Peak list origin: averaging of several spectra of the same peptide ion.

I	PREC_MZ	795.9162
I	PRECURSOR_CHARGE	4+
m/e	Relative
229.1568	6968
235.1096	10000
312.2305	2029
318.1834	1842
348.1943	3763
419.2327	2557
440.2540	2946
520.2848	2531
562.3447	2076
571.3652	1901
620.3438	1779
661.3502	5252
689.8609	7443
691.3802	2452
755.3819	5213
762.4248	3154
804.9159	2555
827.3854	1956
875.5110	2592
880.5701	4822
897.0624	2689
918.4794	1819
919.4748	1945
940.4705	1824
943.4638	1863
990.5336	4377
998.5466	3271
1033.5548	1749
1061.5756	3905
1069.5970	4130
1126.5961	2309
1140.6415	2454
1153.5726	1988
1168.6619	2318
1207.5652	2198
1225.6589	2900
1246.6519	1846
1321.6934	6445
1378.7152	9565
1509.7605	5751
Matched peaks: 562.3447: y5; 691.3802: y6; 762.4248: y7; 875.5110: y8; 990.5336: y9; 1061.5756: y10; 1321.6934: y12; 661.3502: y12++; 1378.7152: y13; 689.8609: y13++; 1509.7605: y14; 755.3819: y14++; 804.9159: y15++; 918.4794: y18++; 235.1096: b2; 348.1943: b3; 419.2327: b4; 1246.6519: b11; 229.1568: y2-NH3
Interpretation: YAIALNLERDSVGAVVMGPYADLAEGMKVK [firm, 99%]
Modified residues: none; Calculated mass: 3179.6359 Da; Protein's organism: Escherichia coli; Order taken from the database: Y1-A2, L5-S11, G13-V15, P19-Y20, G26-K30

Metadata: Origin (species): Escherichia coli. These are HCD spectra.